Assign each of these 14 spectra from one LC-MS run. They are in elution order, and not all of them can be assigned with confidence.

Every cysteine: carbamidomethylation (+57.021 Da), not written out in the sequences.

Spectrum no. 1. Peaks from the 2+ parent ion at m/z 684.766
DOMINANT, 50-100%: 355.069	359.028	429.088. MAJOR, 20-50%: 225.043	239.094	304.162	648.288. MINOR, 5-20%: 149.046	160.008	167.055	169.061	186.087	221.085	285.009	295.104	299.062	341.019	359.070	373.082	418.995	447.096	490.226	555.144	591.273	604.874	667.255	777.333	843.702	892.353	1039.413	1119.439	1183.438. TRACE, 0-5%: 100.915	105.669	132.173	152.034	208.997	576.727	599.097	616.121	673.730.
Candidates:
1) GQGSM[Oxidation]DEGTADER (strong)
Mods: oxidation on M5; Share of listed intensity explained: 25%; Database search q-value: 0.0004; Organism: Mus musculus; Order not shown by the fragments: G1-Q2, G3-S4, A10-D11, E12-R13
Ion assignments: 169.061 [b2-NH3] | 186.087 [b2] | 304.162 [y2] | 490.226 [y4] | 591.273 [y5] | 648.288 [y6] | 777.333 [y7] | 892.353 [y8] | 1039.413 [y9] | 1183.438 [y11]

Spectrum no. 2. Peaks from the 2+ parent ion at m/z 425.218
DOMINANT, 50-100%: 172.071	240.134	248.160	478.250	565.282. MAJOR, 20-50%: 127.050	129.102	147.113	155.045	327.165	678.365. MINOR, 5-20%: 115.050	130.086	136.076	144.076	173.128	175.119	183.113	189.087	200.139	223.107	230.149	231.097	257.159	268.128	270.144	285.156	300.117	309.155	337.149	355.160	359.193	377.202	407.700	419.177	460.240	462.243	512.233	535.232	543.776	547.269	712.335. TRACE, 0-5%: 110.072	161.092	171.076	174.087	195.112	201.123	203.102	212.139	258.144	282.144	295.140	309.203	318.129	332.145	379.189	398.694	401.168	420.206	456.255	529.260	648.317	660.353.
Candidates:
1) GNLSTETK (very strong)
Mods: none; Share of listed intensity explained: 68%; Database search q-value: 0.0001; Organism: Mus musculus; Order not shown by the fragments: G1-N2
Ion assignments: 129.102 [y1-H2O] | 130.086 [y1-NH3] | 144.076 [a2] | 147.113 [y1] | 155.045 [b2-NH3] | 161.092 [int ST-CO] | 171.076 [int ST-H2O] | 172.071 [b2] | 173.128 [int LS-CO] | 183.113 [int LS-H2O] | 189.087 [int ST] | 201.123 [int LS] | 203.102 [int TE-CO] | 230.149 [y2-H2O] | 231.097 [int TE] | 248.160 [y2] | 257.159 [a3] | 268.128 [b3-NH3] | 285.156 [b3] | 300.117 [int STE-H2O] | 318.129 [int STE] | 332.145 [int TET] | 355.160 [b4-NH3] | 359.193 [y3-H2O] | 377.202 [y3] | 419.177 [int STET] | 460.240 [y4-H2O] | 478.250 [y4] | 547.269 [y5-H2O] | 565.282 [y5] | 660.353 [y6-H2O] | 678.365 [y6]

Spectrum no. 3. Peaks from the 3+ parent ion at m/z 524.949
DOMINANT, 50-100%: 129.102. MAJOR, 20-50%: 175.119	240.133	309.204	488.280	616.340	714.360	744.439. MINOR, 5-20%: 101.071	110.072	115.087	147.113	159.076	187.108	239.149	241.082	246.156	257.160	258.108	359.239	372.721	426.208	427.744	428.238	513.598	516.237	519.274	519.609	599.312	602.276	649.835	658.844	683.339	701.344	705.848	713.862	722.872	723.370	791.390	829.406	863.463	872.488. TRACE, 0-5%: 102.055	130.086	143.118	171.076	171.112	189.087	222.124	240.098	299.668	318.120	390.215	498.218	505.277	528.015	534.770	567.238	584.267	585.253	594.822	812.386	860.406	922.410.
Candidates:
1) KQEESVQKQEAIR (very strong)
Mods: none; Share of listed intensity explained: 61%; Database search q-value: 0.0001; Organism: Mus musculus; Order not shown by the fragments: E3-S5, A11-I12
Ion assignments: 101.071 [immonium Q] | 102.055 [immonium E] | 175.119 [y1] | 187.108 [int SV] | 239.149 [b2-H2O] | 240.098 [int QE-H2O] | 240.133 [b2-NH3] | 257.160 [b2] | 258.108 [int QE] | 299.668 [y5-H2O^2+] | 359.239 [y3] | 372.721 [y6^2+] | 427.744 [y7-H2O^2+] | 428.238 [y7-NH3^2+] | 488.280 [y4] | 498.218 [b4-NH3] | 519.274 [p-NH3^3+] | 519.609 [p-NH3^3+ M+1] | 534.770 [b9-NH3^2+] | 584.267 [b5-H2O] | 585.253 [b5-NH3] | 599.312 [y5-NH3] | 602.276 [b5] | 616.340 [y5] | 649.835 [y11-H2O^2+] | 658.844 [y11^2+] | 683.339 [b6-H2O] | 701.344 [b6] | 713.862 [y12-H2O^2+] | 714.360 [y12-NH3^2+] | 722.872 [y12^2+] | 723.370 [y12^2+ M+1] | 744.439 [y6] | 812.386 [b7-NH3] | 829.406 [b7] | 872.488 [y7]

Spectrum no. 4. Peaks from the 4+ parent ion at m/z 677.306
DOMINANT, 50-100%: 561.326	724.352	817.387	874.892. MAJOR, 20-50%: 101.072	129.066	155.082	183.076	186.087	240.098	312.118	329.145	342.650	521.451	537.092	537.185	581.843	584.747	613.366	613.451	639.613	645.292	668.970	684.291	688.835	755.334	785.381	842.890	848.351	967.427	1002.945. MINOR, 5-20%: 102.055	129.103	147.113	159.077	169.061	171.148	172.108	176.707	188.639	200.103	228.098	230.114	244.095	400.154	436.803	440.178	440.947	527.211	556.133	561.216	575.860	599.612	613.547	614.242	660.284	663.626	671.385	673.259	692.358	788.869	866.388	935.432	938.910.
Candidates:
1) QAEQSSAAGQDGEAGRM[Oxidation]DTEEARPAK (strong)
Mods: oxidation on M17; Share of listed intensity explained: 58%; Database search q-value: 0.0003; Organism: Mus musculus; Order not shown by the fragments: Q1-A2, Q4-A7, G15-E20, E21-A25
Ion assignments: 101.072 [a1] | 102.055 [immonium E] | 129.066 [int AG] | 129.103 [y1-H2O] | 147.113 [y1] | 159.077 [int SA] | 172.108 [a2] | 183.076 [b2-NH3] | 186.087 [int GQ] | 200.103 [b2] | 230.114 [int SAA] | 312.118 [b3-NH3] | 329.145 [b3] | 440.178 [b4-NH3] | 527.211 [b5-NH3] | 614.242 [b6-NH3] | 645.292 [y18^3+] | 668.970 [y19^3+] | 671.385 [y6] | 684.291 [b7-H2O] | 688.835 [y12^2+] | 724.352 [y13^2+] | 755.334 [b8-H2O] | 785.381 [y15-CH4SO^2+] | 788.869 [y14^2+] | 817.387 [y15^2+] | 866.388 [y16-NH3^2+] | 874.892 [y16^2+] | 935.432 [y18-CH4SO^2+] | 938.910 [y17^2+] | 967.427 [y18^2+] | 1002.945 [y19^2+]

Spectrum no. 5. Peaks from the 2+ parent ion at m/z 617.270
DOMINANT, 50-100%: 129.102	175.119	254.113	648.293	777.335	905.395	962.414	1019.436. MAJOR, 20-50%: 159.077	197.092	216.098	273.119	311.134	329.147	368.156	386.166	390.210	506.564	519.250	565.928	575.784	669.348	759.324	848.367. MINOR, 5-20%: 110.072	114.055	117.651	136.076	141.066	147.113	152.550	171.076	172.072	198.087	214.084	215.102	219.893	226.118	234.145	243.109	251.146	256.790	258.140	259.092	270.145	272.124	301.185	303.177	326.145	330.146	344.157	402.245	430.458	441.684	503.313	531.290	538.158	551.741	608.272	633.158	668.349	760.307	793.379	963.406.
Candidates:
1) [Acetyl]-ATGGGAEEESQR (very strong)
Mods: acetylation on the N-terminus; Share of listed intensity explained: 67%; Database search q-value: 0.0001; Organism: Mus musculus; Order not shown by the fragments: none
Ion assignments: 114.055 [b1] | 141.066 [int TG-H2O] | 159.077 [int TG] | 172.072 [int GGG] | 175.119 [y1] | 197.092 [b2-H2O] | 198.087 [int SQ-H2O] | 215.102 [b2] | 216.098 [int SQ] | 243.109 [int GGGA] | 254.113 [b3-H2O] | 259.092 [int EE] | 272.124 [b3] | 273.119 [int TGGG] | 303.177 [y2] | 311.134 [b4-H2O] | 329.147 [b4] | 368.156 [b5-H2O] | 386.166 [b5] | 390.210 [y3] | 519.250 [y4] | 551.741 [y11-H2O^2+] | 648.293 [y5] | 759.324 [y6-H2O] | 760.307 [y6-NH3] | 777.335 [y6] | 848.367 [y7] | 905.395 [y8] | 962.414 [y9] | 1019.436 [y10]

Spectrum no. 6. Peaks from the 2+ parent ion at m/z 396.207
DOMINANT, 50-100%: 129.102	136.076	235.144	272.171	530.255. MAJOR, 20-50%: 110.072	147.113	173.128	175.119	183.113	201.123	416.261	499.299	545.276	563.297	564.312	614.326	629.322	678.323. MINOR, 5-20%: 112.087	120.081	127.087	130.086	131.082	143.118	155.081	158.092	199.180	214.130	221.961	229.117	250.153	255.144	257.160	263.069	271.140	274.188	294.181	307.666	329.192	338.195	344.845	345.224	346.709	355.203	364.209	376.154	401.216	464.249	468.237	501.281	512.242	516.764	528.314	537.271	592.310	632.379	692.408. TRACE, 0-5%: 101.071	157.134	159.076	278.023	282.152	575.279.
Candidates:
1) LDM[Oxidation]AAVR (very strong)
Mods: oxidation on M3; Share of listed intensity explained: 25%; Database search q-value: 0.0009; Organism: Mus musculus; Order not shown by the fragments: none
Ion assignments: 112.087 [immonium R-NH3] | 158.092 [y1-NH3] | 175.119 [y1] | 201.123 [a2] | 229.117 [b2] | 250.153 [y5-CH4SO^2+] | 257.160 [y2-NH3] | 274.188 [y2] | 282.152 [y5^2+] | 345.224 [y3] | 364.209 [p-CH4SO^2+] | 376.154 [b3] | 416.261 [y4] | 499.299 [y5-CH4SO] | 563.297 [y5] | 614.326 [y6-CH4SO] | 678.323 [y6]

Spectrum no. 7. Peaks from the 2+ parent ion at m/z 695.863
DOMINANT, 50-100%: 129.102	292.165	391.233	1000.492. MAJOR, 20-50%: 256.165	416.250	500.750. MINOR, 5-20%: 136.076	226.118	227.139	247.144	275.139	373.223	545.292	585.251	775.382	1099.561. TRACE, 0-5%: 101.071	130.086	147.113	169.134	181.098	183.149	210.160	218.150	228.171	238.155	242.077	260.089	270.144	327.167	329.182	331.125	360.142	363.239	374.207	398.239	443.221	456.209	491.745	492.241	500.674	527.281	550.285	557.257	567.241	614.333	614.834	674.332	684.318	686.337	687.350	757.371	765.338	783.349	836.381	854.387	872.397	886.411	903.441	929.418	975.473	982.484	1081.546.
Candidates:
1) YKVPQTEEPTAK (very strong)
Mods: none; Share of listed intensity explained: 85%; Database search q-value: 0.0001; Organism: Mus musculus; Order not shown by the fragments: P9-T10
Ion assignments: 101.071 [immonium Q] | 129.102 [y1-H2O] | 130.086 [y1-NH3] | 136.076 [immonium Y] | 147.113 [y1] | 218.150 [y2] | 226.118 [int PQ] | 228.171 [int KV] | 270.144 [int PTA] | 275.139 [b2-NH3] | 292.165 [b2] | 327.167 [int PQT] | 360.142 [int TEE] | 363.239 [a3] | 373.223 [b3-H2O] | 374.207 [b3-NH3] | 391.233 [b3] | 398.239 [y4-H2O] | 416.250 [y4] | 443.221 [y8-H2O^2+] | 456.209 [int PQTE] | 491.745 [y9-H2O^2+] | 492.241 [y9-NH3^2+] | 500.750 [y9^2+] | 527.281 [y5-H2O] | 545.292 [y5] | 550.285 [y10^2+] | 585.251 [int PQTEE] | 614.333 [y11^2+] | 614.834 [y11^2+ M+1] | 674.332 [y6] | 687.350 [p-NH3^2+] | 757.371 [y7-H2O] | 775.382 [y7] | 886.411 [y8-NH3] | 903.441 [y8] | 975.473 [b8] | 982.484 [y9-H2O] | 1000.492 [y9] | 1081.546 [y10-H2O] | 1099.561 [y10]

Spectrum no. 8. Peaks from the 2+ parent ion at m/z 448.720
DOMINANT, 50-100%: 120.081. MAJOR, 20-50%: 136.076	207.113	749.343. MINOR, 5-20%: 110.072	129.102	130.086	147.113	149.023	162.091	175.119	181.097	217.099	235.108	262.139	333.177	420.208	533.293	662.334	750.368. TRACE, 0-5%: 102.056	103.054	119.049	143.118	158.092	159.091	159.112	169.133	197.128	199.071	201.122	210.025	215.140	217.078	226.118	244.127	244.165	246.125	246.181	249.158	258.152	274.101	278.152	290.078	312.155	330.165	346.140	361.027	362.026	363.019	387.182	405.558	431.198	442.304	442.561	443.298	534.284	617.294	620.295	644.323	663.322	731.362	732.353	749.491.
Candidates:
1) FSEISADK (very strong)
Mods: none; Share of listed intensity explained: 59%; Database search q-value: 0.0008; Organism: Mus musculus; Order not shown by the fragments: F1-S2
Ion assignments: 102.056 [immonium E] | 120.081 [immonium F] | 129.102 [y1-H2O] | 130.086 [y1-NH3] | 147.113 [y1] | 201.122 [int IS] | 207.113 [a2] | 217.099 [b2-H2O] | 235.108 [b2] | 244.127 [y2-H2O] | 262.139 [y2] | 274.101 [int SAD] | 312.155 [int SEI-H2O] | 330.165 [int SEI] | 333.177 [y3] | 346.140 [b3-H2O] | 420.208 [y4] | 533.293 [y5] | 617.294 [b6-H2O] | 644.323 [y6-H2O] | 662.334 [y6] | 731.362 [y7-H2O]

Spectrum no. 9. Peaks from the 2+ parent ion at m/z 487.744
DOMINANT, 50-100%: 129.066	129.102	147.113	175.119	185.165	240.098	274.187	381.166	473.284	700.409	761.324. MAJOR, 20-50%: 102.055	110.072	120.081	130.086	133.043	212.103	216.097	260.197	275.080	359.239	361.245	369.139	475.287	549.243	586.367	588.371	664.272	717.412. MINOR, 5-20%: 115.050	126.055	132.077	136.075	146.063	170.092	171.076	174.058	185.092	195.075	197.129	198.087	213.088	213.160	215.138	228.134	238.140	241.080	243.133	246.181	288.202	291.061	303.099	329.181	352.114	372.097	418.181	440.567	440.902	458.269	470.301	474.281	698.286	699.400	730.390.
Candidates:
1) GGCNINAIR (very strong)
Mods: only the fixed ones; Share of listed intensity explained: 21%; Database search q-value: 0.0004; Organism: Mus musculus; Order not shown by the fragments: none
Ion assignments: 115.050 [b2] | 133.043 [immonium C(cam)] | 175.119 [y1] | 275.080 [b3] | 288.202 [y2] | 359.239 [y3] | 372.097 [b4-NH3] | 473.284 [y4] | 586.367 [y5] | 700.409 [y6]

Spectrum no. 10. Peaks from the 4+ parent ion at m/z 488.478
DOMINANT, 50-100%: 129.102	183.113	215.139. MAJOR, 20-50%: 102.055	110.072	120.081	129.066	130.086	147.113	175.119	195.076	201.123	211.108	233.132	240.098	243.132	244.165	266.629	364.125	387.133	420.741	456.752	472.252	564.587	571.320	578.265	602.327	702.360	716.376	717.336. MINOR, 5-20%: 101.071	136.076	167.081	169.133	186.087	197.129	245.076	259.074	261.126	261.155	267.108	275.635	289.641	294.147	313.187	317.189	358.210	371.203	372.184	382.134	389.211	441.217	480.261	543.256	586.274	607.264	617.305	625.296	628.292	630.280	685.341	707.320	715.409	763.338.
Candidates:
1) LEQM[Oxidation]PSKEDAVEHFM[Oxidation]K (very strong)
Mods: oxidation on M4 and oxidation on M15; Share of listed intensity explained: 34%; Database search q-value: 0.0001; Organism: Mus musculus; Order not shown by the fragments: L1-E2, Q3-M4, P5-S6, K7-V11
Ion assignments: 101.071 [immonium Q] | 102.055 [immonium E] | 110.072 [immonium H] | 120.081 [immonium F] | 129.102 [y1-H2O] | 130.086 [y1-NH3] | 147.113 [y1] | 215.139 [a2] | 243.132 [b2] | 289.641 [y4^2+] | 294.147 [y2] | 313.187 [int PSK] | 441.217 [y3] | 578.265 [y4] | 625.296 [y10^2+] | 628.292 [int PSKEDA] | 685.341 [y12-CH4SO^2+] | 707.320 [y5] | 717.336 [y12^2+]

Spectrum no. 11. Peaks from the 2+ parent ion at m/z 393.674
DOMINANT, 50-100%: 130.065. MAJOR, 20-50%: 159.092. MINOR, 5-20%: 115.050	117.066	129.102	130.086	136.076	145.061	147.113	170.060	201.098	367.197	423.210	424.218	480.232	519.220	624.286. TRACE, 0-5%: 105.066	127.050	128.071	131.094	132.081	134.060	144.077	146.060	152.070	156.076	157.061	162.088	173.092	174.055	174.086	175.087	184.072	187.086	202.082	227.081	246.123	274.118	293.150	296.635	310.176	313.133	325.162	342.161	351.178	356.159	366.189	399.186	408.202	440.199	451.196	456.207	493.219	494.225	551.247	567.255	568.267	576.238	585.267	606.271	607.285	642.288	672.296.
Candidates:
1) NSYSGMK (strong)
Mods: none; Share of listed intensity explained: 14%; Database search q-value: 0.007; Organism: Mus musculus; Order not shown by the fragments: Y3-M6
Ion assignments: 129.102 [y1-H2O] | 130.086 [y1-NH3] | 136.076 [immonium Y] | 147.113 [y1] | 174.086 [a2] | 184.072 [b2-H2O] | 202.082 [b2] | 567.255 [y5-H2O] | 585.267 [y5] | 672.296 [y6]

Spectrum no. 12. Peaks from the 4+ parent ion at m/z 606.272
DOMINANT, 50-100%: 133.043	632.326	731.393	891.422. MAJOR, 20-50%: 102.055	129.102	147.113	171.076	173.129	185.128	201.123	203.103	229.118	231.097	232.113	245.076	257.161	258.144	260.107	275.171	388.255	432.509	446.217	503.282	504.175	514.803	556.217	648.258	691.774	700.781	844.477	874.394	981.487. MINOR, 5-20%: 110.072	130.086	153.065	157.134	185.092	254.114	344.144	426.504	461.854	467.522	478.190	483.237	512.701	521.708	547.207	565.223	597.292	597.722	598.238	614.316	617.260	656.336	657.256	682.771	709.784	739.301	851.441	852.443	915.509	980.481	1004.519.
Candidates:
1) HKDNEDESSSTTSLCVEDIQK (very strong)
Mods: only the fixed ones; Share of listed intensity explained: 66%; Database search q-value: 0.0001; Organism: Mus musculus; Order not shown by the fragments: H1-D6, E7-S8, T11-S13
Ion assignments: 102.055 [immonium E] | 110.072 [immonium H] | 129.102 [y1-H2O] | 130.086 [y1-NH3] | 133.043 [immonium C(cam)] | 147.113 [y1] | 173.129 [int SL-CO] | 185.092 [int TT-H2O] | 201.123 [int SL] | 203.103 [int TT] | 229.118 [int VE] | 232.113 [int CV-CO] | 245.076 [int ED] | 257.161 [y2-H2O] | 258.144 [y2-NH3] | 260.107 [int CV] | 275.171 [y2] | 344.144 [int VED] | 388.255 [y3] | 446.217 [y7^2+] | 478.190 [b8^2+] | 503.282 [y4] | 504.175 [int CVED] | 512.701 [b9-H2O^2+] | 521.708 [b9^2+] | 556.217 [b10-H2O^2+] | 565.223 [b10^2+] | 614.316 [y5-H2O] | 632.326 [y5] | 700.781 [b13-H2O^2+] | 709.784 [b13^2+] | 731.393 [y6] | 739.301 [b6] | 874.394 [y7-NH3] | 891.422 [y7]

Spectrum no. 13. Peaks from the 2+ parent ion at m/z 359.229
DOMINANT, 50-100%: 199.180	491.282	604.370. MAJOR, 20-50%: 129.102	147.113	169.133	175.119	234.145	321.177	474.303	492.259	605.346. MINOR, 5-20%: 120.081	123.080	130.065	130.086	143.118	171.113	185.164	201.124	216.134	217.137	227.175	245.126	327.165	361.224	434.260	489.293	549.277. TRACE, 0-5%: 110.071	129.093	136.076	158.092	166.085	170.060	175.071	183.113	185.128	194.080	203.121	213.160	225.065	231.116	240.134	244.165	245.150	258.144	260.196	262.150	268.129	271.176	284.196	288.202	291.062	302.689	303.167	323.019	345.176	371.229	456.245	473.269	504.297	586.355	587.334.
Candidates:
1) ILGISSK (weak)
2) ILGLSSK (weak)
Ion assignments (first sequence): 129.102 [y1-H2O] | 130.086 [y1-NH3] | 143.118 [int LG-CO] | 147.113 [y1] | 171.113 [int LG] | 175.071 [int SS] | 183.113 [int IS-H2O] | 199.180 [a2] | 201.124 [int IS] | 216.134 [y2-H2O] | 227.175 [b2] | 234.145 [y2] | 240.134 [int GIS-H2O] | 258.144 [int GIS] | 284.196 [b3] | 302.689 [y6^2+] | 303.167 [y3-H2O] | 321.177 [y3] | 345.176 [int GISS] | 371.229 [int LGIS] | 434.260 [y4] | 473.269 [y5-H2O] | 491.282 [y5] | 586.355 [y6-H2O] | 587.334 [y6-NH3] | 604.370 [y6]

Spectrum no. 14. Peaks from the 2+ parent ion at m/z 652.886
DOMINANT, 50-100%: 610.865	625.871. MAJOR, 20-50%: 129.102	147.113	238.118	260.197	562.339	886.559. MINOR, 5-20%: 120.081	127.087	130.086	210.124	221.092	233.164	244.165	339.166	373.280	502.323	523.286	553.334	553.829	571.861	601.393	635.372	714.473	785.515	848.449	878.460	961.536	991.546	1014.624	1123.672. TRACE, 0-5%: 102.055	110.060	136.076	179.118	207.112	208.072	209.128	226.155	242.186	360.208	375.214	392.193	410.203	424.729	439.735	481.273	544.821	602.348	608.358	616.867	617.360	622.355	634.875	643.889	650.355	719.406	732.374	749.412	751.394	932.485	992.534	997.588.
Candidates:
1) KPMIYDIALLK (strong)
Mods: none; Share of listed intensity explained: 19%; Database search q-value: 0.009; Organism: Mus musculus; Order not shown by the fragments: K1-P2, M3-A8
Ion assignments: 129.102 [y1-H2O] | 130.086 [y1-NH3] | 136.076 [immonium Y] | 147.113 [y1] | 209.128 [b2-NH3] | 226.155 [b2] | 242.186 [y2-H2O] | 260.197 [y2] | 373.280 [y3] | 523.286 [b9^2+] | 932.485 [b8]

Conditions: The sample was prepared from Mus musculus. Recorded for this sample: strain: E14 mouse embryonic stem cells; material: cell lysate; genotype: stable expression of human PADI4; extract: cyclic peptide pull-down. Proteins were cut into peptides with trypsin. Setup: Q Exactive, HCD.